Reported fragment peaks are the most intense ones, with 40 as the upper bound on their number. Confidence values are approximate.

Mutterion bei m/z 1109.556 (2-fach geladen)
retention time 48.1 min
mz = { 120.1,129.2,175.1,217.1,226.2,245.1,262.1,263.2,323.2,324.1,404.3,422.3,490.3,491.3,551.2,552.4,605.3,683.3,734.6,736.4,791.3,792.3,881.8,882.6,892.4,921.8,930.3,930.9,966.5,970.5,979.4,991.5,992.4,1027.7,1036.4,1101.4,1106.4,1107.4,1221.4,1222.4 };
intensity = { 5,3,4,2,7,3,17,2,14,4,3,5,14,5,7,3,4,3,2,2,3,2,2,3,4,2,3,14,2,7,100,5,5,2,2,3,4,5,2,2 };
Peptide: FNPPKVEGKDDVTGEDLTTR
How sure: high, 99%
Formula: C95H152N26O35; Matched intensity: 64%; Bonds covered: 11 of 19; Order taken from the database: F1-N2, P4-V6, E7-K9, G14-E15, L17-T19
Assigned peaks: [(175.1, "y1+"), (245.1, "b2-NH3+"), (262.1, "b2+"), (490.3, "y4+"), (491.3, "y4+ M+1"), (605.3, "y5+"), (683.3, "b6+"), (791.3, "y7+"), (892.4, "y8+"), (930.9, "y17++"), (979.4, "y18++ or b9-H2O+"), (991.5, "y9+"), (1106.4, "y10+"), (1221.4, "y11+")]

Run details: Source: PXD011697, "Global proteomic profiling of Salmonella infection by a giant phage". The sample originates from Salmonella phage SPN3US. Recorded for this sample: material: cells; medium: M9CA medium with glucose. Peptides were generated by digestion with trypsin. Instrument used: Orbitrap Fusion Lumos. Expect fragment mass errors of up to 0.5 m/z.